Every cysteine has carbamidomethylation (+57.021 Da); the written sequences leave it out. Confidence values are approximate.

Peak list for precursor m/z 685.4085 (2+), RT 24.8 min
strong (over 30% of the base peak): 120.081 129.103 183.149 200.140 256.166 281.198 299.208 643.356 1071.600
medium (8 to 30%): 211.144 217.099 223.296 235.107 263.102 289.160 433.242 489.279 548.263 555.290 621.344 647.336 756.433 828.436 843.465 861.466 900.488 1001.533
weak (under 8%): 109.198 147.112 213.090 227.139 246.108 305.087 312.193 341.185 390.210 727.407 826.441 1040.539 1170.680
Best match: AKVPITLVDASQK
ID confidence: 0.99
Bonds covered: 7 of 12
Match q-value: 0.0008
From protein: 3-hydroxybutyryl-CoA dehydrogenase (SMACR_07053, A0A8S8ZZ37)
Protein positions: 51-63
Protein's organism: Sordaria macrospora
Observed mass: 1368.802 Da
Annotated peaks: y1 at 147.112, y4 at 433.242, y5 at 548.263, y6 at 647.336, y8 at 861.466, y10 at 1071.600, y11 at 1170.680, b2 at 200.140, b3 at 299.208, y1-H2O at 129.103, y8-H2O at 843.465, b3-H2O at 281.198, int PIT at 312.193

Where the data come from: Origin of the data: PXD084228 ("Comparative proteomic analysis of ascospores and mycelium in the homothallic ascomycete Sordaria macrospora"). Material from Sordaria macrospora was analysed. Sample conditions: genotype: wild type; medium: SWG medium. The enzyme used for digestion was trypsin. Instrument and fragmentation method: Q Exactive HF, HCD.